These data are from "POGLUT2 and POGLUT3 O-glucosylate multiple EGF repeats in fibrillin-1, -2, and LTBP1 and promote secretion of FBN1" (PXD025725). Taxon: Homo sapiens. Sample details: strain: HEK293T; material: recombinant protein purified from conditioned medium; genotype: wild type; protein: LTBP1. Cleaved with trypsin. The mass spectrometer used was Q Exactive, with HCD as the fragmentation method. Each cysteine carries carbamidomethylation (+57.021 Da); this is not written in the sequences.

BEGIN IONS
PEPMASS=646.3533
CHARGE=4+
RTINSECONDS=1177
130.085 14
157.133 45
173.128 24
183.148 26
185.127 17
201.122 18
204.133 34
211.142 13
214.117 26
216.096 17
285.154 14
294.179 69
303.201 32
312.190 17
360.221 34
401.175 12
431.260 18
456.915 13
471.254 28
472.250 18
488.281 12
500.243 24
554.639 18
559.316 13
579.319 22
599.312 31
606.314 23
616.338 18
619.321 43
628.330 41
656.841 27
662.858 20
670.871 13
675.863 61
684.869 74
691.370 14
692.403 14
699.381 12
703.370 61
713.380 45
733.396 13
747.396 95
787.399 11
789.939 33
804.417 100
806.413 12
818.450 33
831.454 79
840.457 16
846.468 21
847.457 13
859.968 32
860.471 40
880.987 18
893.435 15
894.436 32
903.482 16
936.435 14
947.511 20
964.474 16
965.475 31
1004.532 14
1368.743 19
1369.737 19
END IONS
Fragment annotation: no assignments
Leading candidate: no peptide assigned